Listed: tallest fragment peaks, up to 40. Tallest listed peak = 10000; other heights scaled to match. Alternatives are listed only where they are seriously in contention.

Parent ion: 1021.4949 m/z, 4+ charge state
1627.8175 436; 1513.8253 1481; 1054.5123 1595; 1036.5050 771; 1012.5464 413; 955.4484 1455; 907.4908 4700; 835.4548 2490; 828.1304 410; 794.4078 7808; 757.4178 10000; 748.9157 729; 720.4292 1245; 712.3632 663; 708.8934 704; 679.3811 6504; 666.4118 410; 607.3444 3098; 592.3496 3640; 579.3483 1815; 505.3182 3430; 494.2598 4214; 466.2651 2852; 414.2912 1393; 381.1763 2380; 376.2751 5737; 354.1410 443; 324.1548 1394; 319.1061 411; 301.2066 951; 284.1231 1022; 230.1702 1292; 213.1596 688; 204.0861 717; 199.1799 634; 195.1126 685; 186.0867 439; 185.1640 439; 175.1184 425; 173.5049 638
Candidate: IVEGQGQGADVGPSADEVNNNTC[Carbamidomethyl]SAVPPEGLLLDSSEK[TMT6plex] - 0.90
Calculated monoisotopic mass: 4081.9589 Da
Bond coverage: 12 of 37
From protein: Kinesin-like protein KIF1A (KIF1A, Q12756)
Position in protein: 943-980
Protein's organism: Homo sapiens
Annotated peaks:
376.2751 → y1
505.3182 → y2
592.3496 → y3
679.3811 → y4
794.4078 → y5
907.4908 → y6
708.8934 → y11²⁺
1513.8253 → y12
757.4178 → y12²⁺
213.1596 → b2
712.3632 → b7
955.4484 → b10
1054.5123 → b11
1036.5050 → b11-H2O
185.1640 → a2
186.0867 → internal GQ
195.1126 → internal PP
284.1231 → internal PEG
319.1061 → internal C[Carbamidomethyl]SA
324.1548 → internal PPE
381.1763 → internal PPEG
494.2598 → internal PPEGL
607.3444 → internal PPEGLL
230.1702 → cleaved tag

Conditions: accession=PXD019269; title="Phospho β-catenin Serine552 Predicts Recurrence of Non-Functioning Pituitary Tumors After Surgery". The sample is from Homo sapiens. SDS lysis of frozen tumour tissue, pooling per subgroup, trypsin digestion, TMT 4-plex labelling, basic pH RP fractionation into 12 fractions, TiO2 phosphopeptide enrichment; nanoLC-MS/MS on Orbitrap Fusion/Velos, HCD, data-dependent. Conditions of this sample: material: pituitary tumour tissue; clinical group: non-functioning pituitary tumour; extract: TiO2 phosphopeptide enrichment; tmt channels: non-invasive/non-recurrent (126), invasive (127, 129), recurrent (130); fraction: bRPLC fraction 5. The digest was prepared with trypsin. Fragment ions were generated by HCD.